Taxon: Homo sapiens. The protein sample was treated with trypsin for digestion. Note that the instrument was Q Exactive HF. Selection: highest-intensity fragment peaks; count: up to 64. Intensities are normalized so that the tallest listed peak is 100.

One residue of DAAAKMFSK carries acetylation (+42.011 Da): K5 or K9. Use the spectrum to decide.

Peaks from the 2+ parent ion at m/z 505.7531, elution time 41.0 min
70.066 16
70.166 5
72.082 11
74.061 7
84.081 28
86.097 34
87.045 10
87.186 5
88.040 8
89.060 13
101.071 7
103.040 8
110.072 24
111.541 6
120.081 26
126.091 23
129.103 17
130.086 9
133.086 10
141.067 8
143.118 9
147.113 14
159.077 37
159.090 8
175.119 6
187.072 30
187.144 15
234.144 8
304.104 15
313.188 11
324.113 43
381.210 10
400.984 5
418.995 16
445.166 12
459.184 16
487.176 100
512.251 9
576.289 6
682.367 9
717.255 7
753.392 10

Compatible with y1 at 147.113, y3 at 381.210 and y4 at 512.251: K5. Not compatible: K9. The site is K5, that is, DAAAK[Acetyl]MFSK.

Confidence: 99%
Interpreted peaks: 84.081 immonium K-NH3, 88.040 a1, 120.081 immonium F, 126.091 immonium K(ac)-NH3, 129.103 y1-H2O, 130.086 y1-NH3, 143.118 immonium K(ac), 147.113 y1, 159.077 a2, 187.072 b2, 234.144 y2, 313.188 internal AAK[Acetyl], 381.210 y3, 512.251 y4, 682.367 y5, 753.392 y6